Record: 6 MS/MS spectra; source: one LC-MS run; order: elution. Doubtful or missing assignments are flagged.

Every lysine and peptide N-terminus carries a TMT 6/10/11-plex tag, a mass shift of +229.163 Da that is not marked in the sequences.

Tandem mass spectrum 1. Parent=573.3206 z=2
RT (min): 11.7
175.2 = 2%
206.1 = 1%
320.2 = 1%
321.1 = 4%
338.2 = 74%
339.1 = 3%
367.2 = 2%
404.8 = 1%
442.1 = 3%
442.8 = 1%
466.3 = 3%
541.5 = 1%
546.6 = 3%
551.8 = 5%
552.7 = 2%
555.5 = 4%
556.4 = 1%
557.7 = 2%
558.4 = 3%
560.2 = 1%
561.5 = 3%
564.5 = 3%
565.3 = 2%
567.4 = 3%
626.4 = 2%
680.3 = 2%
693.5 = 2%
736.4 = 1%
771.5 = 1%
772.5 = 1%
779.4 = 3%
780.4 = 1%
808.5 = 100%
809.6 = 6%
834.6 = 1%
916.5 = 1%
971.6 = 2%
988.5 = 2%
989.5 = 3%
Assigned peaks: 321.1 -> y2-NH3, 338.2 -> y2, 367.2 -> b1, 466.3 -> b2, 564.5 -> precursor-H2O++, 680.3 -> y5, 779.4 -> y6, 808.5 -> b5, 809.6 -> b5 M+1, 971.6 -> b6
Potential peptides: {"HVVQDYR": "99%"}

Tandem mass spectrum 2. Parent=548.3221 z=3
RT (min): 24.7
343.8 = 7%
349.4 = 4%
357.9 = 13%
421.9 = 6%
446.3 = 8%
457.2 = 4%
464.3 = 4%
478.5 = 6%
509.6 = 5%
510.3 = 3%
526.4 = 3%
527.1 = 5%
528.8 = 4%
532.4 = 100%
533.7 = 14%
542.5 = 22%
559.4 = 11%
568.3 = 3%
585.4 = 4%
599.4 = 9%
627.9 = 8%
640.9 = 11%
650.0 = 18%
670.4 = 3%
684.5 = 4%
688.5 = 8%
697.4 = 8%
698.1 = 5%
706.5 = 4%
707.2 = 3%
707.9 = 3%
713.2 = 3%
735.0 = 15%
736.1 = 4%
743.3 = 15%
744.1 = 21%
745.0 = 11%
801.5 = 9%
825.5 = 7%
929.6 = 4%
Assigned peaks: 357.9 -> b4++, 421.9 -> b5++, 446.3 -> y4, 457.2 -> b2, 478.5 -> b6++, 533.7 -> b7-H2O++, 559.4 -> y5, 585.4 -> b3, 599.4 -> b8++, 640.9 -> b9-H2O++, 650.0 -> b9++, 688.5 -> y6, 697.4 -> b4-NH3 or b10-H2O++, 706.5 -> b10++, 735.0 -> b11++, 801.5 -> y7, 825.5 -> b5-NH3, 929.6 -> y8
Potential peptides: {"ARQEQLELTLGR": "99%"}

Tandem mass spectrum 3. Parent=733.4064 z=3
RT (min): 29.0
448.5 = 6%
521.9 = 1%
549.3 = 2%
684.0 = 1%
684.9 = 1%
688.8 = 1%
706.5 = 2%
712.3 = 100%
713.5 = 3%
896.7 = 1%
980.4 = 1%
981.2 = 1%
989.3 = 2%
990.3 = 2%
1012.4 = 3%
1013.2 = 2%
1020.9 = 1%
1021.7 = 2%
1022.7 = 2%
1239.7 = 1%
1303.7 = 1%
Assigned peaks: 448.5 -> y5++, 1012.4 -> b13++, 1303.7 -> b9
Potential peptides: {"LM[Oxidation]QQLLESDKYAER": "60%"}

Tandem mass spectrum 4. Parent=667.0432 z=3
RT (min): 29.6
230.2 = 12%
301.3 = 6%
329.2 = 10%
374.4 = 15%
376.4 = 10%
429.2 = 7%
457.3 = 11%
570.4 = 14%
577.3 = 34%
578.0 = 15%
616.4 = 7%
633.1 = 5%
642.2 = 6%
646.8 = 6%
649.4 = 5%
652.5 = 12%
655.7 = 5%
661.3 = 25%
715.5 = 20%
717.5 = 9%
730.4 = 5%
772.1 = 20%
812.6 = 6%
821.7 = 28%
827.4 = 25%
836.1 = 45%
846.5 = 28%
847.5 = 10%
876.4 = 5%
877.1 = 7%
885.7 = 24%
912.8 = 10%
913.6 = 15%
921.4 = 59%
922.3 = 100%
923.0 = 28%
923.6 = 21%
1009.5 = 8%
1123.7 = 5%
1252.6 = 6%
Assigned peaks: 301.3 -> a1, 329.2 -> b1, 374.4 -> y4++, 376.4 -> y1, 457.3 -> b2, 570.4 -> b3, 577.3 -> y7++, 616.4 -> y3-NH3, 633.1 -> y8-H2O++, 642.2 -> y8++, 661.3 -> precursor-H2O+++, 715.5 -> y9++, 717.5 -> b4, 730.4 -> y4-NH3, 772.1 -> y10++, 812.6 -> b11++, 827.4 -> y11-NH3++ or y11-H2O++, 836.1 -> y11++, 846.5 -> b5, 847.5 -> b5 M+1, 1009.5 -> b6, 1123.7 -> b7, 1252.6 -> b8
Potential peptides: {"VQIFEYNENTRK": "99%"}

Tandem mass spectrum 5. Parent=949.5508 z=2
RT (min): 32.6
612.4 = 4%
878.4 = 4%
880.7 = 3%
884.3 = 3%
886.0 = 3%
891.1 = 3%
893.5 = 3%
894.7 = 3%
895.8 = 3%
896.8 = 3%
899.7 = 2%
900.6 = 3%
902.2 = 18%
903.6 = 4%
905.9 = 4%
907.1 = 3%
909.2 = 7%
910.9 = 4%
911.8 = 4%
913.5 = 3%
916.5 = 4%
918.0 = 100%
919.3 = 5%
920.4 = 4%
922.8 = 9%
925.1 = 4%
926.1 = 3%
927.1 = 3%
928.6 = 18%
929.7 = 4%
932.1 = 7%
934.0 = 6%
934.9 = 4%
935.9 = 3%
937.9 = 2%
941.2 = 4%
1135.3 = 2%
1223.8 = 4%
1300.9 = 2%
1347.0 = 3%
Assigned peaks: nothing assigned
Potential peptides: {"M[Oxidation]ALDIEIATYRK": "60%"}

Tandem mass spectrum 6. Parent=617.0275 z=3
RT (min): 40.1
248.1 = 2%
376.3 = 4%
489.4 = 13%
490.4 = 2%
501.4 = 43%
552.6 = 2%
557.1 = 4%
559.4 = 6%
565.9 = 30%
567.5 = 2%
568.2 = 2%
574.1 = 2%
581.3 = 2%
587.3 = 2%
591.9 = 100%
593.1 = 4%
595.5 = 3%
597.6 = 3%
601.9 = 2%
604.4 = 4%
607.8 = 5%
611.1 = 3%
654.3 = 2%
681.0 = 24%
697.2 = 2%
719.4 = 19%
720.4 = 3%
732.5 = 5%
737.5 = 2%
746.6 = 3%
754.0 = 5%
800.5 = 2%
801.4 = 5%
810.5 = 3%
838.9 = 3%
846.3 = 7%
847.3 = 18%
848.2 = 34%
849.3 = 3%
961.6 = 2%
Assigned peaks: 376.3 -> y1, 489.4 -> y2, 490.4 -> y2 M+1, 501.4 -> y6++, 559.4 -> b7++, 565.9 -> y7++, 681.0 -> b9++, 719.4 -> b4, 720.4 -> b4 M+1, 732.5 -> y4, 737.5 -> b10++, 754.0 -> y10++, 961.6 -> b6
Potential peptides: {"LNFDELRQDLK": "99%"}

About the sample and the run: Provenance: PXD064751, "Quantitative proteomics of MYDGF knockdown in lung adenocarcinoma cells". Sample organism: Homo sapiens. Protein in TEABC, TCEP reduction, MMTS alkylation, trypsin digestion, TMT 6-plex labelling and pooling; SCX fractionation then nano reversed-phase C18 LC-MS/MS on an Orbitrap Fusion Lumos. Digestion: trypsin. Note that the data were acquired on Orbitrap Fusion Lumos with CID fragmentation. MS2 resolution: low (0.5 m/z tolerance).